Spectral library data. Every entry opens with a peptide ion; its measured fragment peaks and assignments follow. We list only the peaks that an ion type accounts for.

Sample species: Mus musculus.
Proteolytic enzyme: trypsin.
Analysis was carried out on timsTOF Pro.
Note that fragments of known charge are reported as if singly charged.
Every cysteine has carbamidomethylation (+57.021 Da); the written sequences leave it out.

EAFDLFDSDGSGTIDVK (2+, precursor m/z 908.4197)
445.167|63 = b4-H2O
463.180|77 = b4
474.284|14 = y4
548.272|14 = a5
558.254|34 = b5-H2O
576.264|49 = b5
632.355|20 = y6
758.392|14 = y8-H2O
776.411|40 = y8
891.438|26 = y9
978.475|43 = y10
1093.500|100 = y11
1240.567|59 = y12
Certainty: very strong, 99%

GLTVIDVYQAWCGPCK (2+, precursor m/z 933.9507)
254.148|55 = b3-H2O
353.221|64 = b4-H2O
404.192|24 = y3
461.226|16 = y4
581.321|18 = b6-H2O
599.335|34 = b6
621.245|53 = y5
798.369|19 = y13^2
807.335|30 = y6
861.472|26 = b8
878.374|33 = y7
1006.415|69 = y8
1169.493|100 = y9
1268.565|27 = y10
1383.598|23 = y11
Certainty: very strong, 99%